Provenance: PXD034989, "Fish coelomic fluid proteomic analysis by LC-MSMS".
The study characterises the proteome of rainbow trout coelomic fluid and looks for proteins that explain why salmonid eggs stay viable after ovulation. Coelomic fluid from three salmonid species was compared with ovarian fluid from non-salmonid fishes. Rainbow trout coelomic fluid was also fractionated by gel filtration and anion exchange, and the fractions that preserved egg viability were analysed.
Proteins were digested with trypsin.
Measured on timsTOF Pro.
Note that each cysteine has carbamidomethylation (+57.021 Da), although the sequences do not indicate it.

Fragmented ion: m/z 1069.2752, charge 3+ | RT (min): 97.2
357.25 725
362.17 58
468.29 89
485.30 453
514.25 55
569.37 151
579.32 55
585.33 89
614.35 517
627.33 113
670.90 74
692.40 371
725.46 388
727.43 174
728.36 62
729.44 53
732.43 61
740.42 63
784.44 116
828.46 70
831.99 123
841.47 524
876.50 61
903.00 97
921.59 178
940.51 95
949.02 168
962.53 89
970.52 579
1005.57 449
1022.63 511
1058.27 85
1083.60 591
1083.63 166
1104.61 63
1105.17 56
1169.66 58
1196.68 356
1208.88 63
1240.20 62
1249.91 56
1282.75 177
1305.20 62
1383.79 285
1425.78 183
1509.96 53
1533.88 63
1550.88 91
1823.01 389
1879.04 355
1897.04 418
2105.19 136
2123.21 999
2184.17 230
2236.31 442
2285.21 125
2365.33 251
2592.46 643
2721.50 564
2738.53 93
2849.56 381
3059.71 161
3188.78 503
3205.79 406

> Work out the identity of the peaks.
357.25 [y3]; 485.30 [y4]; 614.35 [y5]; 727.43 [y6]; 841.47 [y7]; 970.52 [y8]; 1083.60 [y9]; 1196.68 [y10]; 1823.01 [y16]; 962.53 [y17++]; 2184.17 [y19]; 2285.21 [y20]; 569.37 [b5]; 725.46 [b6]; 921.59 [b8]; 1022.63 [b9]; 1282.75 [b11]; 1383.79 [b12]; 692.40 [b12++]; 784.44 [b14++]; 1897.04 [b17]; 949.02 [b17++]; 1005.57 [b18++]; 2123.21 [b19]; 2236.31 [b20]; 2365.33 [b21]; 1240.20 [b22++]; 2592.46 [b23]; 2721.50 [b24]; 2849.56 [b25]; 3059.71 [b27]; 903.00 [y16-H2O++]; 831.99 [b15-H2O++]; 1879.04 [b17-H2O]; 940.51 [b17-NH3++]; 2105.19 [b19-H2O]; 3205.79 [prec]; 362.17 [internal TPY]; 514.25 [internal PSLSE]; 627.33 [internal PSLSEL]

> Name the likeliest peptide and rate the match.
{"TIQLLRPVTPYTPSLSELIIENIEQPLK": "99%"}